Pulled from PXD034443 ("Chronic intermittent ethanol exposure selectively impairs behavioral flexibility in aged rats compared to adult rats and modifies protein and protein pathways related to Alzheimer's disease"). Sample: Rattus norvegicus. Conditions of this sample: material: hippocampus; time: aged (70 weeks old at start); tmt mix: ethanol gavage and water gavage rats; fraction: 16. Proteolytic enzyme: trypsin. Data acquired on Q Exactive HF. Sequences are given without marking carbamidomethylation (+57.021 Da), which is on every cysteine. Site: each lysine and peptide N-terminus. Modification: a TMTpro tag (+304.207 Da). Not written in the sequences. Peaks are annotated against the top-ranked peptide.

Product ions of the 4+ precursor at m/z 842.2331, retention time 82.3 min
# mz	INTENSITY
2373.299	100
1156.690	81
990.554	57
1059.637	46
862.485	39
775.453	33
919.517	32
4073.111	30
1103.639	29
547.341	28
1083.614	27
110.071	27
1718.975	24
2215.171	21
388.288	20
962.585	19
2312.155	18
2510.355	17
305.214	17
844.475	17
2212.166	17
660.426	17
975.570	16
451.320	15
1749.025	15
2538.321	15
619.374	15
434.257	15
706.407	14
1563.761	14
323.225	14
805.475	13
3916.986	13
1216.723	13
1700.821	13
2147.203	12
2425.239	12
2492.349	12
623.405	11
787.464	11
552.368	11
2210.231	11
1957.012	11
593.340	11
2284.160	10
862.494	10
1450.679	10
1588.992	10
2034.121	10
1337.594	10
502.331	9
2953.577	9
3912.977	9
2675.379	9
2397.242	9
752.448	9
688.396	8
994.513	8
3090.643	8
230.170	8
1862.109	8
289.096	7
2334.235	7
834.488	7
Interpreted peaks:
451.32 y1 +K
552.37 y2 +T
623.41 y3 +A
752.45 y4 +E
962.59 y6 +PL
1059.64 y7 +P
1156.69 y8 +P
1588.99 y9 +K
1749.03 y10 +C
1862.11 y11 +L
619.37 b3 +QSV
706.41 b4 +S
805.48 b5 +V
862.49 b6 +G
919.52 b7 +G
990.55 b8 +A
1103.64 b9 +I
1216.72 b10 +L
2210.23 b15
688.40 b4-H2O
787.46 b5-H2O
834.49 int(QLCK)
305.21 tag ion
Leading candidate: QSVSVGGAILCQLCKPPPLEATK
Confidence: 0.99
Alternative assignments: none in contention
Modifications: only the fixed ones
Formula: C130[13C]21H256N32[15N]6O42S2
Precursor mass error: +0.0 ppm
Bond coverage: 18 of 22
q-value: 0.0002
Protein match: Tripartite motif-containing protein 46 (Trim46, A0A0G2JXN2)
Residues: 162-184